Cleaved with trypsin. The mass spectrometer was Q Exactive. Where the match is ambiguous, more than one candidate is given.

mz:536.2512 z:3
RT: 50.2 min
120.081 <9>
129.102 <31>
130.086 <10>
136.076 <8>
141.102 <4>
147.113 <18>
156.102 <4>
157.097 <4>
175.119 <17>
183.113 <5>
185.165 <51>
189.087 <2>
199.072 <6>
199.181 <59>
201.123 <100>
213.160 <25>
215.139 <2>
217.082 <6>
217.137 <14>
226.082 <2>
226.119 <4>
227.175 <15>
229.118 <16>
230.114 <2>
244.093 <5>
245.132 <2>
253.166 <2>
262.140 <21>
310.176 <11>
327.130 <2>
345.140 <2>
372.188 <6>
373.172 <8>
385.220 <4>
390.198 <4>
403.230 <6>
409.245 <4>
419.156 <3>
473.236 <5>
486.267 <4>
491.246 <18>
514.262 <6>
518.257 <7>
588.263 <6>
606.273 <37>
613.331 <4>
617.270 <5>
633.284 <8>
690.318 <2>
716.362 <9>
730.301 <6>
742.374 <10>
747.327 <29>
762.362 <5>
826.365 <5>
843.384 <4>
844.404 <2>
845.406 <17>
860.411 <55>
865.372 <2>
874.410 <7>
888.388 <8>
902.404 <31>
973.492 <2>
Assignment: DLIRDECGVDTQDK [0.99]
PTMs: none | Chemical formula: C64H107N19O27S | Theoretical neutral mass: 1605.7305 Da | Error: +0.8 ppm | Cleavages seen: 10 of 13 | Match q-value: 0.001 | Order taken from the database: D1-L2, I3-D5
Assigned peaks:
y1-H2O	129.102
y1-NH3	130.086
y1	147.113
a2	201.123
b2	229.118
y2	262.140
int(DTQ-H2O)	327.130
int(DTQ)	345.140
y3-H2O	372.188
y3-NH3	373.172
int(IRD)	385.220
y3	390.198
y4-H2O	473.236
y4	491.246
int(IRDE)	514.262
y5-H2O	588.263
y5	606.273
b5	613.331
b6	742.374
y7	762.362
y8	865.372
a8	874.410
b8	902.404